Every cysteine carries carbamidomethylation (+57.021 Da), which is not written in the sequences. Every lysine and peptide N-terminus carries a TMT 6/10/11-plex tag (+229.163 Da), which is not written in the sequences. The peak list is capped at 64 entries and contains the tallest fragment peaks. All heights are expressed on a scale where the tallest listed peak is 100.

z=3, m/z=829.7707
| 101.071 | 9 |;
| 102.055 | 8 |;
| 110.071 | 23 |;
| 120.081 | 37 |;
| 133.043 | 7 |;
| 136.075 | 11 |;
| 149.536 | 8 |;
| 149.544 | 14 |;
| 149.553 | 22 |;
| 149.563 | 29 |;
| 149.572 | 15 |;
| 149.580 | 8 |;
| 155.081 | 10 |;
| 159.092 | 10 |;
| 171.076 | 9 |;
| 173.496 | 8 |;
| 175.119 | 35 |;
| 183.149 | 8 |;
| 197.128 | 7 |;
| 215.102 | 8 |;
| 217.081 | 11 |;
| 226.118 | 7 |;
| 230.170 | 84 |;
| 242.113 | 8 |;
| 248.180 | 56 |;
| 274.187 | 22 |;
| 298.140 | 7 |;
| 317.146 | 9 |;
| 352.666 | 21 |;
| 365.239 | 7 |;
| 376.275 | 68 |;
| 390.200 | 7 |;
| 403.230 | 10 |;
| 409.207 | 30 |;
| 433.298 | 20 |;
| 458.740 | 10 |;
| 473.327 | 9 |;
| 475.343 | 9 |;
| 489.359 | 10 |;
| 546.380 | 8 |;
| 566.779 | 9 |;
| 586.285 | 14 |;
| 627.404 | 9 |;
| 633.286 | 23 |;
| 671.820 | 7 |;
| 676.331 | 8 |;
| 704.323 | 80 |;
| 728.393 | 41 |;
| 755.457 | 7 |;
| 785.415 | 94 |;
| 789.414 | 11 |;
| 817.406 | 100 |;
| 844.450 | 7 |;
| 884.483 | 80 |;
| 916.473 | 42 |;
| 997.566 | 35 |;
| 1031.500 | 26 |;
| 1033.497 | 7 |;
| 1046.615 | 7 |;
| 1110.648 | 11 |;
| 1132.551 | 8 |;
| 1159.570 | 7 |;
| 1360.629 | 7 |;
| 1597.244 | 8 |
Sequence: GGCEAIVDTGTSLIVGPVEEVR
P(correct): 0.99
Chemical formula: C103[13C]4H180N27[15N]O37S
Monoisotopic mass: 2486.2889 Da
Bond coverage: 14 of 21
Neutral mass: 2486.290 Da
Marked peaks: imm(E) at 102.055; imm(C(cam)) at 133.043; internal GP at 155.081; y1 at 175.119; internal PV at 197.128; internal VD at 215.102; internal DT at 217.081; intact tag at 230.170; y2 at 274.187; y3 at 403.230; b4 at 633.286; a5 at 676.331; b5 at 704.323; y6 at 728.393; y7 at 785.415; a6 at 789.414; b6 at 817.406; y8 at 884.483; b7 at 916.473; y9 at 997.566; b8 at 1031.500; y10 at 1110.648; b9 at 1132.551

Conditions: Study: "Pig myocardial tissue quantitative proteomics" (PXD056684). The sample under study is from Sus scrofa domesticus. Myocardial proteins were digested with trypsin on 30K filters and labelled with TMT10plex. Peptides were separated on a 50 cm C18 nano-column with a 300 min gradient and analysed on an Orbitrap Fusion by DDA with HCD fragmentation. Experimental condition: strain: Large White; material: myocardial tissue. Protein digestion was performed with trypsin. MS2 spectra: HCD, acquired on Orbitrap Fusion.